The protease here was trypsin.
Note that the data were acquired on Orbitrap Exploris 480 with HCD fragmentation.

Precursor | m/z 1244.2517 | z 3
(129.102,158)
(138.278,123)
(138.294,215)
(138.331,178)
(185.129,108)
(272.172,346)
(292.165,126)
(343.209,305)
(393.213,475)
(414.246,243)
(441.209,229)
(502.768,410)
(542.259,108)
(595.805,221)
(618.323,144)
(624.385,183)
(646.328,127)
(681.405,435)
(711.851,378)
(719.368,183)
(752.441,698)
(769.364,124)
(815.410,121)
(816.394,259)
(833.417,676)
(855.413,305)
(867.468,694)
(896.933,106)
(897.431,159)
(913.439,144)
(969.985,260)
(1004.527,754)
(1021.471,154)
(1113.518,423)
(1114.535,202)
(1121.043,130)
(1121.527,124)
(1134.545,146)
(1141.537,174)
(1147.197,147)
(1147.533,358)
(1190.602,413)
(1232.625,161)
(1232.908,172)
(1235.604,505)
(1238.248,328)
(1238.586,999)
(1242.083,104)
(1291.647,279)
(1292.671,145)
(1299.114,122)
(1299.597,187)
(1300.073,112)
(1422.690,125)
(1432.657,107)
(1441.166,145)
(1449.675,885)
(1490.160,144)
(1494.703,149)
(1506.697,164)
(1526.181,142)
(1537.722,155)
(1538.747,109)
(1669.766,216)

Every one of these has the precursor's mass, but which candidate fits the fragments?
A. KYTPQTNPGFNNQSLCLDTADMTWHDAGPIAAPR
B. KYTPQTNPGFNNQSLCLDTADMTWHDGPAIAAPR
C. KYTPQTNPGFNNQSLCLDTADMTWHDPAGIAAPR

Candidate A.

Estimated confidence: 99%
Fragment annotation:
IA internal	185.13
y2	272.17
b2	292.17
y3	343.21
b3	393.21
y4	414.25
PQTN internal	441.21
y10 2+	502.77
y11 2+	595.81
b5	618.32
y6	624.39
y12 2+	646.33
y7	681.41
y13 2+	711.85
b6	719.37
y8	752.44
y14 2+	769.36
b7-H2O	815.41
b7-NH3	816.39
b7	833.42
y16 2+	855.41
y9	867.47
b16 2+	897.43
b8-NH3	913.44
y10	1004.53
y31 3+	1113.52
y21 2+	1121.04
b10	1134.55
y32 3+	1147.20
y32 3+ iso1	1147.53
y11	1190.60
precursor-H2O 3+	1238.25
precursor-NH3 3+	1238.59
y23 2+	1242.08
y12	1291.65
y24 2+	1299.11
y13	1422.69
b25 2+	1432.66
y27-NH3 2+	1441.17
y27 2+	1449.68
b26 2+	1490.16
y28 2+	1506.70
y14	1537.72
y31 2+	1669.77